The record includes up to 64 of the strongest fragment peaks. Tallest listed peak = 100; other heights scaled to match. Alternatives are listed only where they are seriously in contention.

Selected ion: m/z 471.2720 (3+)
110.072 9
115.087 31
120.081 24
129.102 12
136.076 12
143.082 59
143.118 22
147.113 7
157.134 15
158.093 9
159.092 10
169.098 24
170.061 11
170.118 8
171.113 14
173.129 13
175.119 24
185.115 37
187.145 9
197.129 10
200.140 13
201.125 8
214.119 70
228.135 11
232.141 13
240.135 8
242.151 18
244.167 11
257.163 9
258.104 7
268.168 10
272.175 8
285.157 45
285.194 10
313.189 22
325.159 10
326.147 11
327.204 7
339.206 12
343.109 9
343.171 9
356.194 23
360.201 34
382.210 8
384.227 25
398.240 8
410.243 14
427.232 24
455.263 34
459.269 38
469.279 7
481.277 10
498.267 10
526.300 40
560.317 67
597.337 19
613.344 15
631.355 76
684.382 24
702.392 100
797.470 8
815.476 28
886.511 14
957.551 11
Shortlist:
#1 AAAVAAAAIAATVQGR: almost certain
Elemental formula: C60H106N20O19; Theoretical neutral mass: 1410.7943 Da; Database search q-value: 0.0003; From protein: RE74585p (Dmel\CG9775, Q9VN39); Position in protein: 318-333; Protein's organism: Drosophila melanogaster; Precursor neutral mass: 1410.794 Da
What each peak is:
a2: 115.087
b2: 143.082
internal-AV-CO: 143.118
y1-NH3: 158.093
internal-AV: 171.113
internal-TV-CO: 173.129
y1: 175.119
internal-VQ-CO: 200.140
internal-TV: 201.125
b3: 214.119
internal-VQ: 228.135
y2: 232.141
internal-AAV: 242.151
internal-VQG: 285.157
a4: 285.194
b4: 313.189
internal-AAAI: 327.204
y3-NH3: 343.171
y3: 360.201
b5: 384.227
b6: 455.263
y4: 459.269
b7: 526.300
y5: 560.317
b8: 597.337
y6-H2O: 613.344
y6: 631.355
y7-H2O: 684.382
y7: 702.392
y8-H2O: 797.470
y8: 815.476
y9: 886.511
y10: 957.551

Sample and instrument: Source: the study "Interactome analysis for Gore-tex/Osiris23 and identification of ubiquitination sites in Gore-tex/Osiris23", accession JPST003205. Source species: Drosophila melanogaster. Sample conditions: strain: Schneider 2 (S2) cells; material: cultured cells; medium: Sf-900II serum-free medium. Proteolysis was carried out with trypsin.